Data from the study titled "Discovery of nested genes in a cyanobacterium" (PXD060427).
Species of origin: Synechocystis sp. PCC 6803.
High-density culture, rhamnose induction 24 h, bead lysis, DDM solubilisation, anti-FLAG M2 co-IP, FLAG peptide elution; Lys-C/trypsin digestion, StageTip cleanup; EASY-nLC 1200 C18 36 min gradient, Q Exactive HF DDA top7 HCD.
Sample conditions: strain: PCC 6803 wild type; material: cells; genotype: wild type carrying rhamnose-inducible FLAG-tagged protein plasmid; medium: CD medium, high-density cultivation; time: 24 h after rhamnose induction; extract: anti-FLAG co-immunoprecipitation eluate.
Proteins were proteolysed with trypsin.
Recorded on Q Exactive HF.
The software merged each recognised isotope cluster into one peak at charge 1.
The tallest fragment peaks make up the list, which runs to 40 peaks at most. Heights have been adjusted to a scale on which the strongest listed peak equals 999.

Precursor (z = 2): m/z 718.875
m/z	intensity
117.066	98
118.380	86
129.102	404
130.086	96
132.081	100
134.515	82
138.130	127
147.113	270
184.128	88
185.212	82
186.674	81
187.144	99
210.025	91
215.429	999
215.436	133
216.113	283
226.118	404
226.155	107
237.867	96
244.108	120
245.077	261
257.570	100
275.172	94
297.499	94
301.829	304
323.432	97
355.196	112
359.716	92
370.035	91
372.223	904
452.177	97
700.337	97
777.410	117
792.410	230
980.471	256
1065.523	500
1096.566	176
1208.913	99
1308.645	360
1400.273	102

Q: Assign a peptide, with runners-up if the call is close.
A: {"KPDFTAYIEPQK": 0.99}

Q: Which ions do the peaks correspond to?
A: y1-H2O = 129.10; y1-NH3 = 130.09; y1 = 147.11; b2 = 226.16; y2 = 275.17; y3-NH3 = 355.20; y3 = 372.22; y6 = 777.41; b9 = 1065.52; y9 = 1096.57; y11 = 1308.65

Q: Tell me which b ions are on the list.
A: b2 and b9.

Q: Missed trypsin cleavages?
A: No site was missed.

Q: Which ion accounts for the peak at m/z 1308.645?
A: mz=1308.645; ion=y11; description=the last 11 residues (PDFTAYIEPQK), charge 1+